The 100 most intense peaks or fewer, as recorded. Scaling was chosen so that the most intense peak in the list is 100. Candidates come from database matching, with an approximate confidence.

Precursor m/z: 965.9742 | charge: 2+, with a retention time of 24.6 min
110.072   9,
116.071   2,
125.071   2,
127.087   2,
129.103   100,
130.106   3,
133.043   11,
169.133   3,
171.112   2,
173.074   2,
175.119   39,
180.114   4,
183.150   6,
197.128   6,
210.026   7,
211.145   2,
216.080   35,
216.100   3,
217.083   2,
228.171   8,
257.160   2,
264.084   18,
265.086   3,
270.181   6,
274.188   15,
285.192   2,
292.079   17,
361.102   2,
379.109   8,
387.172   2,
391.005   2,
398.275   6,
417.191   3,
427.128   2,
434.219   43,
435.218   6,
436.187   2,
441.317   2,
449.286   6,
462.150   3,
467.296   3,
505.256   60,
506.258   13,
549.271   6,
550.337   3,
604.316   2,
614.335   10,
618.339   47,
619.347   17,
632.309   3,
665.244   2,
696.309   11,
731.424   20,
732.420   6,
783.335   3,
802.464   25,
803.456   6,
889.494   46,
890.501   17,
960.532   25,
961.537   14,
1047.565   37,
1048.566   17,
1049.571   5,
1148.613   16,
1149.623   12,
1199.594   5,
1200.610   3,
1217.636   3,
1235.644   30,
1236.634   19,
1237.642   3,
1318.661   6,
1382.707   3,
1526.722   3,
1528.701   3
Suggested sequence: LGVKC(triox)M(ox)STSASALLAC(cam)VR
Certainty: 0.85
Modifications: trioxidation on C5, oxidation on M6 and carbamidomethylation on C16 | Molecular formula: C77H139N23O28S3 | Theoretical neutral mass: 1929.9322 Da | Share of listed intensity explained: 64% | Cleavages seen: 16 of 17 | Source protein: Talin rod domain-containing protein 1 (TLNRD1, Q9H1K6) | Species: Homo sapiens
Ion assignments: 175.119 = y1; 274.188 = y2; 434.219 = y3; 505.256 = y4; 618.339 = y5; 731.424 = y6; 802.464 = y7; 889.494 = y8; 960.532 = y9; 1047.565 = y10; 1148.613 = y11; 1235.644 = y12; 171.112 = b2; 270.181 = b3; 398.275 = b4; 549.271 = b5; 696.309 = b6; 783.335 = b7; 257.160 = y2-NH3; 417.191 = y3-NH3; 1217.636 = y12-H2O; 632.309 = b6-CH4SO; 228.171 = VK internal; 285.192 = GVK internal; 436.187 = GVKC(triox) internal; 133.043 = imm(C(cam)); 435.218 = y3+i; 506.258 = y4+i; 619.347 = y5+i; 890.501 = y8+i; 961.537 = y9+i; 1048.566 = y10+i; 1049.571 = y10+2i; 1149.623 = y11+i

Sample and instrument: Species sampled: Homo sapiens. Experimental condition: strain: HEK293T; material: cell lysate; genotype: transient expression of GFP-TLNRD1; treatment: GFP-TLNRD1 bait; medium: DMEM with 10% fetal bovine serum; extract: GFP-Trap pulldown. Proteins were subjected to digestion with trypsin. Fragment spectra were generated by HCD and measured on Orbitrap Fusion Lumos.